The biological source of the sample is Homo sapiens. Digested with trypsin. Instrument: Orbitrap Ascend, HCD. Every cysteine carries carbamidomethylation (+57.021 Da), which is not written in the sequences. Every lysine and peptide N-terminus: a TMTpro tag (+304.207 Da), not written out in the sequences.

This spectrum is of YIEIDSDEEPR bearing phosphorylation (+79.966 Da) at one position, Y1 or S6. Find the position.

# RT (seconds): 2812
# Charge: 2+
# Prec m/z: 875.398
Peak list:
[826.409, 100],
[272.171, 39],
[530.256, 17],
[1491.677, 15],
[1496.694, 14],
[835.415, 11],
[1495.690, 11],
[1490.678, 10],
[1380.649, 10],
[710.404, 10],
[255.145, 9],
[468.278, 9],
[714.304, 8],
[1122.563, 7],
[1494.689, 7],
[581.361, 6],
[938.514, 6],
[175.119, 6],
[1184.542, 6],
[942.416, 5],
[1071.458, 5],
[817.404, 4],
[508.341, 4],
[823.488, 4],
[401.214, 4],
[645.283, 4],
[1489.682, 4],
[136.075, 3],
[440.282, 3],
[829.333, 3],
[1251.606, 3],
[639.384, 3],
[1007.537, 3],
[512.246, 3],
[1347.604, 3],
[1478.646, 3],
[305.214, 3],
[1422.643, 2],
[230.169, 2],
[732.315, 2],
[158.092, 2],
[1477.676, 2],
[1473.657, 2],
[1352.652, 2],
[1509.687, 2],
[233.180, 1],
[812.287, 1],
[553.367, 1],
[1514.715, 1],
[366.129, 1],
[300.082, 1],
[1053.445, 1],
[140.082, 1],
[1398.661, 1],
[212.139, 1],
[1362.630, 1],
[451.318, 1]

Site = S6; peptide = YIEIDS(+79.97)DEEPR. Ion evidence (b1 at 468.278, b2 at 581.361 and b3 at 710.404) fits S6, not Y1.

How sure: confident, 99%
Assignments: Y immonium (136.075), y1-NH3 (158.092), y1 (175.119), y2-NH3 (255.145), y2 (272.171), tag ion (305.214), y3 (401.214), a1 (440.282), b1 (468.278), y4-H2O (512.246), y4 (530.256), a2 (553.367), b2 (581.361), y5 (645.283), b3 (710.404), y6-H3PO4 (714.304), y6 (812.287), b4 (823.488), precursor-H3PO4(2+) (826.409), y7-H3PO4 (829.333), b5 (938.514), y8-H3PO4 (942.416), b6-H3PO4 (1007.537), y9-H3PO4 (1071.458), b7-H3PO4 (1122.563), y10-H3PO4 (1184.542), b8-H3PO4 (1251.606), b9-H3PO4 (1380.649)